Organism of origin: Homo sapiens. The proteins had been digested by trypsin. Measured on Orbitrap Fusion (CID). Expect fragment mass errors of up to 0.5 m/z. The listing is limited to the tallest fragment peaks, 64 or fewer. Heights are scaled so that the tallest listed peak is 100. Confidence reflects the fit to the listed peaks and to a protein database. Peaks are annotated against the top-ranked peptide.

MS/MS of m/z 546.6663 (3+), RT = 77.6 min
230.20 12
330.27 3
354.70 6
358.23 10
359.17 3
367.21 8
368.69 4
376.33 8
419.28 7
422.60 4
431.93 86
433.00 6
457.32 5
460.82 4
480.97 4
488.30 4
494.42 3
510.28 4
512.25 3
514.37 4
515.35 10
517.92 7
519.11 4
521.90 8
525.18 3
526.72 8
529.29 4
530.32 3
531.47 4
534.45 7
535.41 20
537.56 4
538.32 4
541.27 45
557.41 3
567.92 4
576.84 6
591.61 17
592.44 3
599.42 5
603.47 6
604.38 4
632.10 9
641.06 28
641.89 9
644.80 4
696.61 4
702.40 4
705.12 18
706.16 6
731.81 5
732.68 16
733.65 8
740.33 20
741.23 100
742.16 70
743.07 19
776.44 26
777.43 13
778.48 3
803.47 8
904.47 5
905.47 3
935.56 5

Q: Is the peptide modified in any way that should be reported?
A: Yes (a TMT 6/10/11-plex tag on the N-terminus, a TMT 6/10/11-plex tag on K7 and a TMT 6/10/11-plex tag on K8).

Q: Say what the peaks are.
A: 431.93 [y3^2]; 641.06 [y7^2]; 776.44 [b5]; 591.61 [y6^2]; 777.43 [b5 M+1]; 358.23 [b1]; 632.10 [b7^2 or y7-H2O^2]; 367.21 [y2^2]; 376.33 [y1]; 517.92 [y5^2]; 457.32 [b2]; 330.27 [a1]; 359.17 [b1 M+1]

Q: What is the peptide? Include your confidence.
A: [TMT6plex]-QVFGDEK[TMT6plex]K[TMT6plex]
Match probability: 99%
Lower-ranked matches: nothing close

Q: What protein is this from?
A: Palmitoyltransferase ZDHHC20 (ZDHHC20, Q5W0Z9), residues 269 to 276 (not unique: other genes encoding it, 1).

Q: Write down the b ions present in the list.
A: b1, b2 and b5.

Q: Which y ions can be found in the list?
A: y1, y2, y3, y5, y6 and y7.

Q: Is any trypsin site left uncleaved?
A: 1 (after K7).